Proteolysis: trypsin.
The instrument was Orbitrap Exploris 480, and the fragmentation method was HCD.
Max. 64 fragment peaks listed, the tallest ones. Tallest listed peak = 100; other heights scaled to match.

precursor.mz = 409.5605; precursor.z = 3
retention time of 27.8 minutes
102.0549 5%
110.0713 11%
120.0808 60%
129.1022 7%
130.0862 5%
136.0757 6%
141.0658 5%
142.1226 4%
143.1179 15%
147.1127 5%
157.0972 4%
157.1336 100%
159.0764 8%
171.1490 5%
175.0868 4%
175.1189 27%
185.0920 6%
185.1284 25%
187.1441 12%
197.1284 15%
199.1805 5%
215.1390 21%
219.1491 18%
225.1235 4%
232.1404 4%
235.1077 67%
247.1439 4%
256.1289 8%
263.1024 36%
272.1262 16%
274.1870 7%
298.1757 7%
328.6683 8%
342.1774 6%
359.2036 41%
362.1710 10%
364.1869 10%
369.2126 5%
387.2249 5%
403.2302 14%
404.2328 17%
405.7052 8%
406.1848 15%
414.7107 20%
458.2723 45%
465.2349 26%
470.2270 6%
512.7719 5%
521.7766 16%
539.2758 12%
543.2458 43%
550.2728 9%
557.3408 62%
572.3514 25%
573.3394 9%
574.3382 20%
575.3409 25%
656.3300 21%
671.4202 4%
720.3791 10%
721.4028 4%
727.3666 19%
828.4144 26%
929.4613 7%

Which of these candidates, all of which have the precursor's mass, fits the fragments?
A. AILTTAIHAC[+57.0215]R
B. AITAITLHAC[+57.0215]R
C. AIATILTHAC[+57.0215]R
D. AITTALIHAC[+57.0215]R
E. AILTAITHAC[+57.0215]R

(A)
Matched b and y ions: 14 for A, 8 for B, 6 for C, 9 for D and 10 for E.

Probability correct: 99%
Marked peaks:
  175.1189 y_1+
  406.1848 y_3+
  543.2458 y_4+
  272.1262 y_4++
  656.3300 y_5+
  328.6683 y_5++
  727.3666 y_6+
  364.1869 y_6++
  828.4144 y_7+
  414.7107 y_7++
  929.4613 y_8+
  465.2349 y_8++
  521.7766 y_9++
  185.1284 b_2+
  405.7052 y_7-H2O++
  512.7719 y_9-H2O++
  157.1336 a_2+
  387.2249 LTTA internal
  110.0713 H immonium
Likely also present: DFVVPSR, charge 2, m/z 410.22; its peaks: b_2+ 263.1024, y_3+ 359.2036, b_3+ 362.1710, y_4+ 458.2723, y_5+ 557.3408